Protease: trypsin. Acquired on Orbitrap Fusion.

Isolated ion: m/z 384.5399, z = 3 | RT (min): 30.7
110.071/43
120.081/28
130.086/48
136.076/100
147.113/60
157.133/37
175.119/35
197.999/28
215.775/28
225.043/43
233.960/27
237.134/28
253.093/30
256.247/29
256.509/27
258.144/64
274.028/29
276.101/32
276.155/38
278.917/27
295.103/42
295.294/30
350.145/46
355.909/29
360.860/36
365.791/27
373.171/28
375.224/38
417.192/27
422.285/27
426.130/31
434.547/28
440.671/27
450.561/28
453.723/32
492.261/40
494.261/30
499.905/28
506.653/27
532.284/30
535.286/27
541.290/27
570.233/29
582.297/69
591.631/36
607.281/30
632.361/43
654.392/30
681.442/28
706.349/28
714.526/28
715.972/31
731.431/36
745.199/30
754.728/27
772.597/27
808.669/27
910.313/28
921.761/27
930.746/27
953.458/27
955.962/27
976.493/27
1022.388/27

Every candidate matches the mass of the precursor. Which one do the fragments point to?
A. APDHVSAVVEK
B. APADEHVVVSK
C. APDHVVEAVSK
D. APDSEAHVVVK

A, namely APDHVSAVVEK. Tally of matched b and y ions: 7 for A, 2 for B, 4 for C and 3 for D.

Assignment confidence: very high, 99%
Fragment assignments:
110.07,imm H
130.09,y1-NH3
147.11,y1
258.14,y2-H2O
276.16,y2
350.15,internal PDH
360.86,y10+++
375.22,y3
492.26,y9++
607.28,b6
632.36,y6
731.43,y7